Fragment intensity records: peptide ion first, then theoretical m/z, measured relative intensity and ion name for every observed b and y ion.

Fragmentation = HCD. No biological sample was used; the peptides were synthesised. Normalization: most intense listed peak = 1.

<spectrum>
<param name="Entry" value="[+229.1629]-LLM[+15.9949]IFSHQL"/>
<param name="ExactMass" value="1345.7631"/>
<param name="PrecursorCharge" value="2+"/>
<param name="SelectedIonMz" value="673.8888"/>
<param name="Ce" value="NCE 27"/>
<mass_to_charge>260.160 343.254 397.219 456.338 484.251 544.312 603.374 608.341 631.320 716.458 863.526 950.558 1087.617</mass_to_charge>
<height>0.130 0.030 0.120 0.020 0.070 0.270 0.030 1.000 0.030 0.050 0.080 0.100 0.080</height>
<ann>"y2" "b1" "y3" "b2" "y4" "b7^2" "b3" "b8^2" "y5" "b4" "b5" "b6" "b7"</ann>
</spectrum>

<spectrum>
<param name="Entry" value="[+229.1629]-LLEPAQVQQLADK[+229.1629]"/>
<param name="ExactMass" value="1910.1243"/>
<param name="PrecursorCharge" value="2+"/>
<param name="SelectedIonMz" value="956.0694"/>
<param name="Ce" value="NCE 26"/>
<mass_to_charge>343.254 376.276 456.338 491.303 562.340 585.381 663.883 675.424 682.434 728.404 753.471 784.946 803.482 881.529 931.541 980.598 1030.609 1108.656 1158.668 1229.705 1236.715 1326.758 1349.799 1420.836 1455.800 1535.863 1568.885</mass_to_charge>
<height>0.240 0.590 0.260 0.120 0.160 1.000 0.130 0.090 0.020 0.020 0.080 0.030 0.070 0.130 0.160 0.130 0.100 0.080 0.060 0.030 0.060 0.810 0.080 0.060 0.180 0.310 0.140</height>
<ann>"b1" "y1" "b2" "y2" "y3" "b3" "y10^2" "y4" "b4" "y11^2" "b5" "y12^2" "y5" "b6" "y6" "b7" "y7" "b8" "y8" "y9" "b9" "y10" "b10" "b11" "y11" "b12" "y12"</ann>
</spectrum>

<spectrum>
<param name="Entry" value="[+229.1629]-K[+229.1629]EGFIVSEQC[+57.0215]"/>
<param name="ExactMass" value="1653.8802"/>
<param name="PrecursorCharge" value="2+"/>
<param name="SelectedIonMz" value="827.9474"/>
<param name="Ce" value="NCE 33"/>
<mass_to_charge>179.048 307.107 436.150 517.326 523.182 566.860 587.428 610.376 622.250 674.897 716.471 738.927 773.492 920.561 1033.645 1132.713 1219.745 1348.788</mass_to_charge>
<height>0.430 0.340 0.020 1.000 0.070 0.870 0.100 0.430 0.030 0.520 0.070 0.390 0.030 0.160 0.200 0.180 0.060 0.070</height>
<ann>"y1" "y2" "y3" "b5^2" "y4" "b6^2" "b1" "b7^2" "y5" "b8^2" "b2" "b9^2" "b3" "b4" "b5" "b6" "b7" "b8"</ann>
</spectrum>

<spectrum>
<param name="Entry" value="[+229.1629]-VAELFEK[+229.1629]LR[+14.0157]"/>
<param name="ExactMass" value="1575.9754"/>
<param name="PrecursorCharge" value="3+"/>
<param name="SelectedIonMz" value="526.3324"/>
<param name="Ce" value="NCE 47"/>
<mass_to_charge>189.135 302.219 329.239 330.242 400.276 468.297 524.839 529.318 589.361 624.879 638.389 642.402 659.477 789.471 918.513 935.588 1048.672 1248.751</mass_to_charge>
<height>1.000 0.080 0.400 0.140 0.430 0.050 0.130 0.950 0.060 0.230 0.120 0.380 0.040 0.140 0.130 0.150 0.060 0.080</height>
<ann>"y1" "y2" "b1" "y3^2" "b2" "y5^2" "y6^2" "b3" "y7^2" "y8^2" "b7^2" "b4" "y3" "b5" "b6" "y5" "y6" "y8"</ann>
</spectrum>

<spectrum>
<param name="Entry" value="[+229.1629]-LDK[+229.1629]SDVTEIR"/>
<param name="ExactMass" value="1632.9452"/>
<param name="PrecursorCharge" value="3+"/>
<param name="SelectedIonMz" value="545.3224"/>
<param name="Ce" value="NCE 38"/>
<mass_to_charge>175.119 288.203 343.254 408.273 417.246 451.789 458.281 509.303 518.293 558.837 588.843 609.361 617.362 646.356 673.882 730.424 732.389 819.421</mass_to_charge>
<height>0.430 1.000 0.060 0.050 0.010 0.020 0.190 0.820 0.040 0.170 0.220 0.240 0.250 0.090 0.700 0.100 0.030 0.030</height>
<ann>"y1" "y2" "b1" "b3^2" "y3" "b4^2" "b2" "b5^2" "y4" "b6^2" "y8^2" "b7^2" "y5" "y9^2" "b8^2" "b9^2" "y6" "y7"</ann>
</spectrum>

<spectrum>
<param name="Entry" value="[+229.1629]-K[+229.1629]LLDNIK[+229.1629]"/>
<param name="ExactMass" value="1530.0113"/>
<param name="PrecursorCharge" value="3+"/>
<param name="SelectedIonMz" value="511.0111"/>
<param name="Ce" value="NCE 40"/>
<mass_to_charge>294.218 350.760 376.276 407.302 464.815 489.360 521.837 578.379 587.428 603.403 700.512 718.430 813.596 831.514 928.623 944.598 1042.666 1155.750</mass_to_charge>
<height>0.360 0.360 0.530 0.190 1.000 0.180 0.440 0.090 0.100 0.570 0.050 0.290 0.030 0.160 0.140 0.170 0.140 0.030</height>
<ann>"b1^2" "b2^2" "y1" "b3^2" "b4^2" "y2" "b5^2" "b6^2" "b1" "y3" "b2" "y4" "b3" "y5" "b4" "y6" "b5" "b6"</ann>
</spectrum>

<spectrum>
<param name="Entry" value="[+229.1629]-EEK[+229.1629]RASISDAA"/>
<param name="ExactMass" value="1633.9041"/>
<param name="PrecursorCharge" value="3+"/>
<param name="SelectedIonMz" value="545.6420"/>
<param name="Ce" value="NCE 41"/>
<mass_to_charge>161.092 359.213 423.260 488.255 501.311 536.829 574.335 580.345 636.887 638.857 680.403 737.917 773.435 790.405</mass_to_charge>
<height>0.322 0.194 0.194 0.258 0.065 0.065 0.161 0.161 0.097 0.097 0.161 1.000 0.032 0.065</height>
<ann>"y2" "b1" "b3^2" "b2" "b4^2" "b5^2" "y9^2" "b6^2" "b7^2" "y10^2" "b8^2" "b9^2" "b10^2" "y8"</ann>
</spectrum>

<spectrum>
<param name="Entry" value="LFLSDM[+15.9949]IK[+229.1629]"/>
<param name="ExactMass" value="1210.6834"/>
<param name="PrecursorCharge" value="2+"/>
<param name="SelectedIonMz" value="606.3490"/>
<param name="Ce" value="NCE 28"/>
<mass_to_charge>261.160 374.244 376.215 376.276 419.731 461.276 476.273 489.360 549.807 636.395 723.338 751.422 836.422 838.454 951.538</mass_to_charge>
<height>1.000 0.190 0.100 0.820 0.170 0.080 0.840 0.370 0.220 0.260 0.070 0.270 0.040 0.740 0.230</height>
<ann>"b2" "b3" "y4^2" "y1" "y5^2" "b4" "y6^2" "y2" "y7^2" "y3" "b6" "y4" "b7" "y5" "y6"</ann>
</spectrum>

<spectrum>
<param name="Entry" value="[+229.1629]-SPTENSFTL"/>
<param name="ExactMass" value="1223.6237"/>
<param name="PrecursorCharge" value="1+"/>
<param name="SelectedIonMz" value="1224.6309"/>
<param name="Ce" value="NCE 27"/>
<mass_to_charge>233.150 317.202 414.255 515.303 581.293 644.345 710.336 758.388 845.420 908.436 992.489 1093.536</mass_to_charge>
<height>0.010 0.810 0.020 0.240 0.020 0.780 0.010 0.630 0.690 0.880 1.000 0.850</height>
<ann>"y2" "b1" "b2" "b3" "y5" "b4" "y6" "b5" "b6" "y8" "b7" "b8"</ann>
</spectrum>